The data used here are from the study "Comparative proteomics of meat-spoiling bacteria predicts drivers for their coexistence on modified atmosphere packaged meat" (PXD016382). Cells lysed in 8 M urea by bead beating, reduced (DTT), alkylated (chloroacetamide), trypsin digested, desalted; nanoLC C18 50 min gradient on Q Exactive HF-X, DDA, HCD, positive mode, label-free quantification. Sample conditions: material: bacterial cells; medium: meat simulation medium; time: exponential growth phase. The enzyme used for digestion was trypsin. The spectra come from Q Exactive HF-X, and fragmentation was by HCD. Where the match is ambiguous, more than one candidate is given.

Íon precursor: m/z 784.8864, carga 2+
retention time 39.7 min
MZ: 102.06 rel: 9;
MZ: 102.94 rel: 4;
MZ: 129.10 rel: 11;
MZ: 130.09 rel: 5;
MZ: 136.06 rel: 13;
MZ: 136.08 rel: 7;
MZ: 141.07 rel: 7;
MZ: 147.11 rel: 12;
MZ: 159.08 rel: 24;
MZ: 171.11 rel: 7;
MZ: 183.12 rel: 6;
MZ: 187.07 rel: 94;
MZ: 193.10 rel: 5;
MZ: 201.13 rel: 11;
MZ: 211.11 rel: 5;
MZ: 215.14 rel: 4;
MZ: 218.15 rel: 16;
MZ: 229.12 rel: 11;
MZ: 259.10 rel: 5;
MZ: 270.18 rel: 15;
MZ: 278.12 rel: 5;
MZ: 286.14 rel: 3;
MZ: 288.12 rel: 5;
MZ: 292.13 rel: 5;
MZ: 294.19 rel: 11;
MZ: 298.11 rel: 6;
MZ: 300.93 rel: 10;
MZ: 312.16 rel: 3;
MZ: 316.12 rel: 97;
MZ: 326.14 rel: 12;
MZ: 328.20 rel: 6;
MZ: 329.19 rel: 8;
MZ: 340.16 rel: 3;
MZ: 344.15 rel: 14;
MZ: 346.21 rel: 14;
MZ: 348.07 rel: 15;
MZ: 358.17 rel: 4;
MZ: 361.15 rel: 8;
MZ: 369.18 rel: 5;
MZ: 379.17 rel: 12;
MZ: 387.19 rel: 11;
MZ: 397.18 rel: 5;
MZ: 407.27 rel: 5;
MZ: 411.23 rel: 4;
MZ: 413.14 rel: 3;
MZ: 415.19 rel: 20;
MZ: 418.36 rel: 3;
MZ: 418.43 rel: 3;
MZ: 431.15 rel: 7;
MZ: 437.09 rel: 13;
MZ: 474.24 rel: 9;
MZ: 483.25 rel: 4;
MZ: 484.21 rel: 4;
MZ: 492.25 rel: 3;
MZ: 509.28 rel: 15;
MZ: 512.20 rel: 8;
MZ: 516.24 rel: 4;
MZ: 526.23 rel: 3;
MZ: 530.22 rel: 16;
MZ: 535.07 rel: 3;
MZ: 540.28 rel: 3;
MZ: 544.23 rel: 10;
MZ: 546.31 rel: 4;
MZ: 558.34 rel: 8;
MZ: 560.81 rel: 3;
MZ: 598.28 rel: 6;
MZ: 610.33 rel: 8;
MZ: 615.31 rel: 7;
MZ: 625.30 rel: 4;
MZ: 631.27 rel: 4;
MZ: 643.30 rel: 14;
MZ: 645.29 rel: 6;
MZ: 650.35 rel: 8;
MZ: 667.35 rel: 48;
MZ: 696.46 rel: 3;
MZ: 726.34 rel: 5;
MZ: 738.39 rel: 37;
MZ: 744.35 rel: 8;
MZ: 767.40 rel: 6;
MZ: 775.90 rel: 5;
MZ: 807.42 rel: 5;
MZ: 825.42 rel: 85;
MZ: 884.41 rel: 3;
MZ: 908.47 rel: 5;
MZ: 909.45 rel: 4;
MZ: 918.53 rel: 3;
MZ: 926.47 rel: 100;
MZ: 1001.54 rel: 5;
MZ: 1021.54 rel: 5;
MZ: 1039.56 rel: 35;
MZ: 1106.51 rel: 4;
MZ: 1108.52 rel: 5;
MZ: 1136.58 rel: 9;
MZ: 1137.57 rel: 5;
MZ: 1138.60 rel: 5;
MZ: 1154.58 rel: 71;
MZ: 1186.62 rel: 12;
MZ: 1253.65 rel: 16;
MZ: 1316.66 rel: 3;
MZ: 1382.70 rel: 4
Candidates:
1. GEEVDLTSAGTYQAK: 99%
Modifications: none
Molecular formula: C66H105N17O27
Mass error: +13.8 ppm
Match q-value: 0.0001
Observed mass: 1567.758 Da
Residues whose order the peaks leave open: G1-E2
Fragment ions: 926.47 y9, 316.12 b3, 187.07 b2, 825.42 y8, 1154.58 y11, 667.35 y6, 738.39 y7, 1039.56 y10, 159.08 a2, 415.19 b4, 1253.65 y12, 218.15 y2, 530.22 b5, 509.28 y4, 346.21 y3, 344.15 internal-EVD, 643.30 b6, 326.14 internal-EVD-H2O, 147.11 y1, 201.13 y2-NH3, 387.19 a4, 229.12 internal-EV, 129.10 y1-H2O, 1136.58 y11-H2O, 102.06 immonium E, 610.33 y5, 329.19 y3-NH3, 744.35 b7, 512.20 b5-H2O, 136.08 immonium Y, 615.31 a6, 298.11 b3-H2O, 328.20 y3-H2O, 908.47 y9-H2O, 259.10 internal-EE, 130.09 y1-NH3, 807.42 y8-H2O, 726.34 b7-H2O, 397.18 b4-H2O, 292.13 internal-YQ, 211.11 internal-EV-H2O, 288.12 a3, 1137.57 y11-NH3, 1382.70 y13, 358.17 internal-EEV, 215.14 internal-LT, 625.30 b6-H2O, 909.45 y9-NH3, 492.25 y4-NH3, 884.41 b9-H2O